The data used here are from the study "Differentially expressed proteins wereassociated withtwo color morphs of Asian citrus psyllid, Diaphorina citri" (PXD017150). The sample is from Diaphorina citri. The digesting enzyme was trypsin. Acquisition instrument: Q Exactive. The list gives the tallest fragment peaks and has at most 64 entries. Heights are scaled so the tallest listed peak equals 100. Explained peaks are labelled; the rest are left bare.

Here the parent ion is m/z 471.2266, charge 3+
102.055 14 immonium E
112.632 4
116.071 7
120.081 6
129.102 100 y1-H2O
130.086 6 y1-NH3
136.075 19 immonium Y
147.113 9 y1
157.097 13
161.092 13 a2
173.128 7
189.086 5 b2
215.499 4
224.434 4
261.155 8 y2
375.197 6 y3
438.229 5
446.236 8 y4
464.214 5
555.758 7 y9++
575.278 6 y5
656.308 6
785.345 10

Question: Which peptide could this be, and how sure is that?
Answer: TSLKDYEEANNK (almost certain)

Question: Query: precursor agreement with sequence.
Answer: Error in ppm: -3.3 (calculated m/z 471.2282).

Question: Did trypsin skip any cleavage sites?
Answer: Yes: after K4 (1 in all).

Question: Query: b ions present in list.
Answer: b2.

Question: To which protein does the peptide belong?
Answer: Glutathione S-transferase GST-7 (GST-7, A0A482LU55), residues 190 to 201; number of other genes with the same peptide: 1.